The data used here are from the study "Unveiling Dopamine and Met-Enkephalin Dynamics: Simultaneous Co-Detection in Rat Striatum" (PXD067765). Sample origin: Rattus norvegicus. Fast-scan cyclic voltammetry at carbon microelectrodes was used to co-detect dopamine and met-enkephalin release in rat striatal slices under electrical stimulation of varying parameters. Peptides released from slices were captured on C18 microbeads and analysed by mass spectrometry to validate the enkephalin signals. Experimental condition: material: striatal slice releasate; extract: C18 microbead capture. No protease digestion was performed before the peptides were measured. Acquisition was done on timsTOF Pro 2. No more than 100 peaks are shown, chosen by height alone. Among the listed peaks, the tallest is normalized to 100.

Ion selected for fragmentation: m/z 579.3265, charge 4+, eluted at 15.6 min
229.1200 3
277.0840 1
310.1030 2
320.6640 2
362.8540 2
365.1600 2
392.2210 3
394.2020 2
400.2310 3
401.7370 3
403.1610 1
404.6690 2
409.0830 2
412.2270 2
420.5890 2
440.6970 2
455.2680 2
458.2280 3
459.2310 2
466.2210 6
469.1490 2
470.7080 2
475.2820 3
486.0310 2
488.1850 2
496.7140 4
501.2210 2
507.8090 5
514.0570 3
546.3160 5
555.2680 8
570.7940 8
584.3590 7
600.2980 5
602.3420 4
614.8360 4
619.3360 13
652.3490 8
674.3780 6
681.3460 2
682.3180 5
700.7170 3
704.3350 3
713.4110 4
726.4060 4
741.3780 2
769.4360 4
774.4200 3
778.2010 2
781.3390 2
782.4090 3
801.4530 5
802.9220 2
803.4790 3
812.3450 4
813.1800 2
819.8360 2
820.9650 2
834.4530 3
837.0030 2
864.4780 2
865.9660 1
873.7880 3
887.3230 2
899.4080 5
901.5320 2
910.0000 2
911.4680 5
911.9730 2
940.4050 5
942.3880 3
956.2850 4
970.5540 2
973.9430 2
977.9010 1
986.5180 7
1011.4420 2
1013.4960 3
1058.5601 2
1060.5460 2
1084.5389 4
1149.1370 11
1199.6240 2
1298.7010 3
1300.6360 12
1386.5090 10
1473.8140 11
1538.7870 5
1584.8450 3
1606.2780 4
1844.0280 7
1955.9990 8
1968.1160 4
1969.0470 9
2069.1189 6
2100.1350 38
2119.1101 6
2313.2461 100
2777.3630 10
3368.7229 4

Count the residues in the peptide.
It contains 20 residues.

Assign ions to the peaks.
mz,ion
475.28,y4
546.32,y5 +A
674.38,y6 +Q
401.74,y7++ +K
901.53,y8 +V
507.81,y9++ +L
1473.81,y13
801.45,y14++ +Q
865.97,y15++ +E
1844.03,y16 +L
986.52,y17++ +Q
2100.14,y18 +K
700.72,y18+++
584.36,b5
713.41,b6 +E
1300.64,b11
820.97,b14++ +LVK
1968.12,b17 +QAK
2069.12,b18 +T
229.12,y2-NH3
1584.85,y14-NH3
412.23,b7-H2O++
911.47,b8-NH3

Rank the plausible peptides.
TIKQLEQSEKDLVKQAKTLN, secure, 99%

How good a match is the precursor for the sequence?
Expected m/z 579.3299; deviation -5.8 ppm.